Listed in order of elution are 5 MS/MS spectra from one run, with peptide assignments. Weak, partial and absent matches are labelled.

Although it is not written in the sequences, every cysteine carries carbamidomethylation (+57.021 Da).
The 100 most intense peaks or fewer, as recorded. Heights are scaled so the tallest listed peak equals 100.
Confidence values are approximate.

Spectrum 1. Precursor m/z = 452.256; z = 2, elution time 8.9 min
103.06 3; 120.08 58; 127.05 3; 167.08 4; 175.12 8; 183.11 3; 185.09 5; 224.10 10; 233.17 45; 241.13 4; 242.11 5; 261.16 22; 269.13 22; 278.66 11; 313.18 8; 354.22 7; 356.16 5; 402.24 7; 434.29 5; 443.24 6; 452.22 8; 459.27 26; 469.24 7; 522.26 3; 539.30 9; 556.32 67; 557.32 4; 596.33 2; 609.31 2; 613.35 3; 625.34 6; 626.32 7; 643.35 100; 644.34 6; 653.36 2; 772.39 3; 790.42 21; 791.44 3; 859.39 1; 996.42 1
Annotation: 175.12: y1+, 402.24: y3+, 459.27: y4+, 556.32: y5+, 278.66: y5++, 643.35: y6+, 790.42: y7+, 261.16: b2+, 625.34: y6-H2O+, 626.32: y6-NH3+, 313.18: y6-H2O++, 233.17: a2+, 443.24: prec-H2O++, 242.11: int. SPG, 356.16: int. SPGN, 120.08: F immonium, 557.32: y5+ M+1
Candidate: LFSPGNLR - 0.99

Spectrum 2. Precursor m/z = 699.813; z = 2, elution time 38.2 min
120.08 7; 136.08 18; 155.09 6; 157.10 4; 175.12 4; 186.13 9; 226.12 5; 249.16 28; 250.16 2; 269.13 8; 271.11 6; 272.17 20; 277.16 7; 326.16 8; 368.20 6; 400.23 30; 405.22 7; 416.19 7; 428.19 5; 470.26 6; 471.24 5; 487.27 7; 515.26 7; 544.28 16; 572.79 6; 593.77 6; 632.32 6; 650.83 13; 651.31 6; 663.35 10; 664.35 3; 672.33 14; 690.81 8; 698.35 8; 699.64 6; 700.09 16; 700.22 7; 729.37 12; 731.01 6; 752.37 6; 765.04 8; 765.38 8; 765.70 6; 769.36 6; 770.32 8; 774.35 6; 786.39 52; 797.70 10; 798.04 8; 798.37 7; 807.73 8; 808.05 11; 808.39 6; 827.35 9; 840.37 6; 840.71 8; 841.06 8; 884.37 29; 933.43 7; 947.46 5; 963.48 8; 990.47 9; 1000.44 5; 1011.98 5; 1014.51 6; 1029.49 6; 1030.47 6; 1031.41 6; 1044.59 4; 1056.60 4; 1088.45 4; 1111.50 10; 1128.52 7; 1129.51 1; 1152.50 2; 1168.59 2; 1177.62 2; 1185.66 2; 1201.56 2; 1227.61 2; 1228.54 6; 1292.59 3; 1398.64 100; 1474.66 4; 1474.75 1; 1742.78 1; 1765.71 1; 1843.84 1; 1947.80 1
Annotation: 272.17: y2+, 770.32: y6+, 827.35: y7+, 884.37: y8+, 1088.45: y10+, 157.10: b2+, 368.20: b5+, 515.26: b6+, 729.37: y7-H3PO4+, 786.39: y8-H3PO4+, 990.47: y10-H3PO4+, 544.28: y11-H3PO4++, 572.79: y12-H3PO4++, 1029.49: b12-H3PO4+, 186.13: a3+, 650.83: prec-H3PO4++, 690.81: prec-H2O++, 120.08: F immonium
Candidate: VGGPGFGGPSFS(+79.97)PR - 0.85; or VGGPGFGGPS(+79.97)FSPR - 0.10

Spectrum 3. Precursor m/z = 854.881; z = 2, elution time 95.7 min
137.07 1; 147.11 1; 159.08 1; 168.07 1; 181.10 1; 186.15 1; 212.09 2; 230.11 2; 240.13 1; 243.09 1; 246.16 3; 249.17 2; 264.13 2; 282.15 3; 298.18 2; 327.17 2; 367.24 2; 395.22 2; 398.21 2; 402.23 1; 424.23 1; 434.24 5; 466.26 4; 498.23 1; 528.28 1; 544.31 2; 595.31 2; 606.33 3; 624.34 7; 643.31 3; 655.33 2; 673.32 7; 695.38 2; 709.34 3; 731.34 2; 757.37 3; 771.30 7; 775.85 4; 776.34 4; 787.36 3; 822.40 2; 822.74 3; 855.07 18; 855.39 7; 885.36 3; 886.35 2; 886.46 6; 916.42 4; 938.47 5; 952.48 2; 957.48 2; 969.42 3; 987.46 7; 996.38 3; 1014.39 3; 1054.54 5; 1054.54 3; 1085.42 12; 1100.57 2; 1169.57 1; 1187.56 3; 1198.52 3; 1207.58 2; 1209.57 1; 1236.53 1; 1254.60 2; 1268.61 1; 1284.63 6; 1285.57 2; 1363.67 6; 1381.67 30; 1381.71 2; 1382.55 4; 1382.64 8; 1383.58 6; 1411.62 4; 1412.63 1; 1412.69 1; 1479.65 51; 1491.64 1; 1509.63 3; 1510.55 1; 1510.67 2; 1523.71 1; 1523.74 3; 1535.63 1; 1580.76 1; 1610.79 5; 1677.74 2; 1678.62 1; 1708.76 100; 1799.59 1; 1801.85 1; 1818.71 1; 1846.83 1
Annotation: 246.16: y2+, 771.30: y7+, 885.36: y8+, 1014.39: y9+, 1085.42: y10+, 1198.52: y11+, 1479.65: y14+, 775.85: y15++, 159.08: b2+, 230.11: b3+, 327.17: b4+, 624.34: b7+, 695.38: b8+, 938.47: b10+, 1209.57: b13+, 673.32: y7-H3PO4+, 787.36: y8-H3PO4+, 916.42: y9-H3PO4+, 996.38: y9-H2O+, 987.46: y10-H3PO4+, 1187.56: y12-H3PO4+, 1284.63: y13-H3PO4+, 1381.67: y14-H3PO4+, 731.34: y14-H2O++, 1523.74: y16-H3PO4+, 606.33: b7-H2O+, 1708.76: prec+, 240.13: int. AAP, 282.15: int. PPS, 595.31: int. PPSIAE
Candidate: SAAPPSIAENPSSSS(+79.97)AR - 0.35; or SAAPPSIAENPSS(+79.97)SSAR - 0.20; or SAAPPSIAENPSSS(+79.97)SAR - 0.20; or SAAPPSIAENPS(+79.97)SSSAR - 0.20

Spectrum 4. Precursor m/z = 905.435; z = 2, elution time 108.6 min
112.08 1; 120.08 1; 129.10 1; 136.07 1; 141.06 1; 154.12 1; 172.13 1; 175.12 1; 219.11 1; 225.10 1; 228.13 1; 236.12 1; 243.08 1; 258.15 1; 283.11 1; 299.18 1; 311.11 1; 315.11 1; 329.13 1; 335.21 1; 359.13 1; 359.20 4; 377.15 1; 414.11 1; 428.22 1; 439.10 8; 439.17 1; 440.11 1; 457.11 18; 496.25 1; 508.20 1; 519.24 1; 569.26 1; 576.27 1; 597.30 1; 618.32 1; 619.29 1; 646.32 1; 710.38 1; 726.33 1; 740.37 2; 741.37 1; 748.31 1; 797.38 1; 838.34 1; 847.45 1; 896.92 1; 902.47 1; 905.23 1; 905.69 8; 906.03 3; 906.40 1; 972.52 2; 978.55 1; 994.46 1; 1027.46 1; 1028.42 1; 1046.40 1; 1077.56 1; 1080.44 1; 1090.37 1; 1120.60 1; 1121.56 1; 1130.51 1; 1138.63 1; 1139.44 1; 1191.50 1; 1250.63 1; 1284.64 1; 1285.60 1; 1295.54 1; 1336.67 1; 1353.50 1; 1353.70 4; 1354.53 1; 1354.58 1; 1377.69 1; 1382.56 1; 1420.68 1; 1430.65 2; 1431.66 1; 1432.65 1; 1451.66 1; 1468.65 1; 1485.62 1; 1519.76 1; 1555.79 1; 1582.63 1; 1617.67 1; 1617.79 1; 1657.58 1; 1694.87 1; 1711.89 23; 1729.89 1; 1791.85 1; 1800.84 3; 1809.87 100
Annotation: 175.12: y1+, 359.20: y3+, 838.34: y7+, 994.46: y8+, 646.32: b6+, 972.52: b9+, 1451.66: b13+, 726.33: b13++, 428.22: y4-H3PO4+, 508.20: y4-H2O+, 740.37: y7-H3PO4+, 1353.70: b13-H3PO4+, 618.32: a6+, 896.92: prec-NH3++, 1809.87: prec+, 120.08: F immonium, 741.37: y7-H3PO4+ M+1
Candidate: VAFQEAAVRPSQS(+79.97)PSR - 0.50; or VAFQEAAVRPS(+79.97)QSPSR - 0.05

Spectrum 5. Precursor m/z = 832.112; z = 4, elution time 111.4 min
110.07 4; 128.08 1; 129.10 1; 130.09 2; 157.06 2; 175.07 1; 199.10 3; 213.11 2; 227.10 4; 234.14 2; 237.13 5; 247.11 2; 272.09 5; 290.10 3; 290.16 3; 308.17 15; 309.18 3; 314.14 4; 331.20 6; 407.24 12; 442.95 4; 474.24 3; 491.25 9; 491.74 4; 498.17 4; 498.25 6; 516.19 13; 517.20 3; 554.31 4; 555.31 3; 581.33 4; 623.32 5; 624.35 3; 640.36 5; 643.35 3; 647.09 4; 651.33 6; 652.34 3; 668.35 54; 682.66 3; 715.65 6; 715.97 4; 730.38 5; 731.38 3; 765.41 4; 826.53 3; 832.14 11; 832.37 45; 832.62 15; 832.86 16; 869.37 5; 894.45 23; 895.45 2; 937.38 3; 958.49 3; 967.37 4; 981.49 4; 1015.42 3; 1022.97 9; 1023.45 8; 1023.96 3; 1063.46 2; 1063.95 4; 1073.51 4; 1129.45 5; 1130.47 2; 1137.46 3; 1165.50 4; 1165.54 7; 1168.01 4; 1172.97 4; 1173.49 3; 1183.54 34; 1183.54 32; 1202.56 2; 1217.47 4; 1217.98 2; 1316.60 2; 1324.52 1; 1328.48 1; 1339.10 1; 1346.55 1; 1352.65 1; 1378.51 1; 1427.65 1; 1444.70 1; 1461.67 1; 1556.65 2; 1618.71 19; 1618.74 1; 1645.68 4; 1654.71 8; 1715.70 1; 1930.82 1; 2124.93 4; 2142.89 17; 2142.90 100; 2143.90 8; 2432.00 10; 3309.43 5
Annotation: 234.14: y2+, 331.20: y3+, 2142.89: y19+, 1129.45: y20++, 1172.97: y21++, 2432.00: y22+, 308.17: b3+, 407.24: b4+, 554.31: b5+, 668.35: b6+, 765.41: b7+, 894.45: b8+, 981.49: b9+, 491.25: b9++, 1183.54: b11+, 130.09: y1-NH3+, 643.35: y6-H3PO4+, 730.38: y7-H3PO4+, 958.49: y9-H3PO4+, 1073.51: y10-H3PO4+, 1202.56: y11-H3PO4+, 1316.60: y12-H3PO4+, 1022.97: y19-H3PO4++, 1063.46: y19-NH3++, 1618.71: y29-H2O++, 290.16: b3-H2O+, 651.33: b6-NH3+, 1165.54: b11-H2O+, 640.36: a6+, 157.06: int. SS-H2O, 175.07: int. SS, 227.10: int. PE, 237.13: int. VH, 498.17: int. SSRS(+79.97), 516.19: int. PESSD, 110.07: H immonium, 731.38: y7-H3PO4+ M+1, 895.45: b8+ M+1, 2143.90: y19+ M+1
Candidate: AVHVFNPESSDPSSSNQQNEDEVSSRS(+79.97)PSK - 0.70; or AVHVFNPESSDPSSSNQQNEDEVSS(+79.97)RSPSK - 0.20

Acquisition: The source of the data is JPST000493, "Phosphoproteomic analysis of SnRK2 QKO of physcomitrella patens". Recorded for this sample: organism: Physcomitrella patens. Protein cleavage by trypsin. Instrument for these spectra: TripleTOF 5600.